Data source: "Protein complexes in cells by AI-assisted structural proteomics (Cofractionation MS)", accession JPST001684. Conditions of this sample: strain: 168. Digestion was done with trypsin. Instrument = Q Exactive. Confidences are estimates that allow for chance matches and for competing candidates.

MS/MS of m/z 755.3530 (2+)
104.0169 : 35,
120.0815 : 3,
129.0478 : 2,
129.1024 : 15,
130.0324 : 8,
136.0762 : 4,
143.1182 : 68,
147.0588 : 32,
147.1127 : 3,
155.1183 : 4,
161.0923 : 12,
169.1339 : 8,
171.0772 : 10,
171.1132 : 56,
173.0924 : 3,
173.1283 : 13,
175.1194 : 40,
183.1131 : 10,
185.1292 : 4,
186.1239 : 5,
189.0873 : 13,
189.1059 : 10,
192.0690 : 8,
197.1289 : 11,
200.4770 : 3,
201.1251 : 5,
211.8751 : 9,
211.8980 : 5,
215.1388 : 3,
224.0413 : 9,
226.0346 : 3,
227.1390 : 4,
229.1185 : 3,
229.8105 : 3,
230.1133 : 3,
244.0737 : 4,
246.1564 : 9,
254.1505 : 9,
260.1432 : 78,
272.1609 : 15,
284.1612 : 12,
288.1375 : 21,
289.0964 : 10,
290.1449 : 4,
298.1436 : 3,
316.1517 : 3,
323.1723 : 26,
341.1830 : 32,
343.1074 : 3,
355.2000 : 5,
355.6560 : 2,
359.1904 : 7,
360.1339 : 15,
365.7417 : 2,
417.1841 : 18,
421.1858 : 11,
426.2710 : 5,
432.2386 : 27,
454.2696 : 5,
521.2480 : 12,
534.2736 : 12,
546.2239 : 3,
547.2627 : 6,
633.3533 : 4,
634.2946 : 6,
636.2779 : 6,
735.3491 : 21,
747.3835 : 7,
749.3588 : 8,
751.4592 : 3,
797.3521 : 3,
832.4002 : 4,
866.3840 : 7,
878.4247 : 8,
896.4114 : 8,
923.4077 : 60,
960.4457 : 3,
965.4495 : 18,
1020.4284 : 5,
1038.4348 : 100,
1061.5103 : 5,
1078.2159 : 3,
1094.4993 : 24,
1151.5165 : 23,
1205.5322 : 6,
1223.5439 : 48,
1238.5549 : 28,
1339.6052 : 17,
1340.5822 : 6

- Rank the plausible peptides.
  * AVTSIDGMTSDWAR - 0.99

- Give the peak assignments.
  m/z 175.1194: y_1
m/z 246.1564: y_2
m/z 432.2386: y_3
m/z 547.2627: y_4
m/z 634.2946: y_5
m/z 735.3491: y_6
m/z 866.3840: y_7
m/z 923.4077: y_8
m/z 1038.4348: y_9
m/z 1151.5165: y_10
m/z 1238.5549: y_11
m/z 1339.6052: y_12
m/z 171.1132: b_2
m/z 272.1609: b_3
m/z 359.1904: b_4
m/z 1020.4284: y_9-H2O
m/z 254.1505: b_3-H2O
m/z 341.1830: b_4-H2O
m/z 454.2696: b_5-H2O
m/z 143.1182: a_2
m/z 161.0923: internal-TS-CO
m/z 171.0772: internal-TS-H2O
m/z 173.1283: internal-VT-CO
m/z 183.1131: internal-VT-H2O
m/z 189.0873: internal-TS
m/z 201.1251: internal-VT
m/z 229.1185: internal-ID
m/z 316.1517: internal-SID
m/z 417.1841: internal-IDGM

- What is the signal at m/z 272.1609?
  The m/z 272.1609 peak is b_3, meaning the first 3 residues (AVT), charge 1+.

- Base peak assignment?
  Identity of m/z 1038.4348: y_9 - the last 9 residues (DGMTSDWAR), charge 1+.

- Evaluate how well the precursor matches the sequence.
  The deviation from the calculated m/z of 755.3537 is -1.0 ppm.